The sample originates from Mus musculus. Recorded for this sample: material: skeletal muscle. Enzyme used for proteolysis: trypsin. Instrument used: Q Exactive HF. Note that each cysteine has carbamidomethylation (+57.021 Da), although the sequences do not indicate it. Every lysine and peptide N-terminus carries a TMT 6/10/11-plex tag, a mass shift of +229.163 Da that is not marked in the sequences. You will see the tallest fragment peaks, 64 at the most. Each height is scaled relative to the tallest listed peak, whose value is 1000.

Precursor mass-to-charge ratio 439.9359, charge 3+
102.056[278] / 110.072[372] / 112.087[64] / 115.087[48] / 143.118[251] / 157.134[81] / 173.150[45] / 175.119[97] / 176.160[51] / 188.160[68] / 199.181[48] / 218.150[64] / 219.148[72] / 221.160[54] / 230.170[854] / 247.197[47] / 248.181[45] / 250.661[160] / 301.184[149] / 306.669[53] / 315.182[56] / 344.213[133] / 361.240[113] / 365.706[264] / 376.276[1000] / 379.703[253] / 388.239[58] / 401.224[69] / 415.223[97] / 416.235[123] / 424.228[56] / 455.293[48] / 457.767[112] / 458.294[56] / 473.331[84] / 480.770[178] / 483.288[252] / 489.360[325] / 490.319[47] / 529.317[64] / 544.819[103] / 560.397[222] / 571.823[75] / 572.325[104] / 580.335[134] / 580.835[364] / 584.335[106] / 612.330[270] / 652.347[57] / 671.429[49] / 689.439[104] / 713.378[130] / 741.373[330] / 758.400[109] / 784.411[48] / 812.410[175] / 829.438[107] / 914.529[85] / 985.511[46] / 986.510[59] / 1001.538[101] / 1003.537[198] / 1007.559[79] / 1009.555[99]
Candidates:
  NREEAIK 99%
Mods: only the fixed ones
Calculated monoisotopic mass: 1316.7818 Da
Share of listed intensity explained: 52%
Cleavages seen: 6 of 6
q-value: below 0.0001
Protein's organism: Mus musculus
Neutral mass: 1316.786 Da
Fragment ions: imm. E = 102.056 | imm. R-NH3 = 112.087 | cleaved tag = 230.170 | b2++ = 250.661 | b3-NH3++ = 306.669 | b3++ = 315.182 | b1+ = 344.213 | y1+ = 376.276 | b4++ = 379.703 | b5++ = 415.223 | b2-NH3+ = 483.288 | y2+ = 489.360 | y3+ = 560.397 | b3-NH3+ = 612.330 | y4-H2O+ = 671.429 | y4+ = 689.439 | b4-NH3+ = 741.373 | b4+ = 758.400 | b5-NH3+ = 812.410 | b5+ = 829.438